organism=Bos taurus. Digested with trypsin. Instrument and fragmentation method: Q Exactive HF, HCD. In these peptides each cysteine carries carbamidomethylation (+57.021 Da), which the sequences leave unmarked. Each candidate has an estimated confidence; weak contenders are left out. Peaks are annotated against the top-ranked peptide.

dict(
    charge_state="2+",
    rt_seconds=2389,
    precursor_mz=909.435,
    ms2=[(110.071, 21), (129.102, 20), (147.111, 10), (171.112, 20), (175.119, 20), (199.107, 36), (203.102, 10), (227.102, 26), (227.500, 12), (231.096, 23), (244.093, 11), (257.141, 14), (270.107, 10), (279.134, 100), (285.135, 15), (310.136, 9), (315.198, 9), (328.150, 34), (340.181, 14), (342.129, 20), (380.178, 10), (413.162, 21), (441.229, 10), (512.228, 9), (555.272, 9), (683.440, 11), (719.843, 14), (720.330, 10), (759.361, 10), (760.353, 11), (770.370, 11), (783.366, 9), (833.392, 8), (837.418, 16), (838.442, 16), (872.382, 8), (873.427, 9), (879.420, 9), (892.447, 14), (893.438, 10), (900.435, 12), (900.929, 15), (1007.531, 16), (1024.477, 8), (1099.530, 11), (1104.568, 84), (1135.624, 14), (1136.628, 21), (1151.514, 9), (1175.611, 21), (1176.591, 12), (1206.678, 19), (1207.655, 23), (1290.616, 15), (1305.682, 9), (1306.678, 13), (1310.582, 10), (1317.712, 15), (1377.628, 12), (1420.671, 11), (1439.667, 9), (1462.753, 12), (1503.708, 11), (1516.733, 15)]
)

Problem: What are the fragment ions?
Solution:
175.12 → y1
837.42 → y6
1007.53 → y8
1104.57 → y9
1175.61 → y10
1290.62 → y11
1516.73 → y13
231.10 → b2
203.10 → a2
900.44 → p-H2O²⁺
900.93 → p-NH3²⁺
342.13 → internal PED

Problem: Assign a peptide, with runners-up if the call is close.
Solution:
1. TEAPEDAPGIQELYER: confident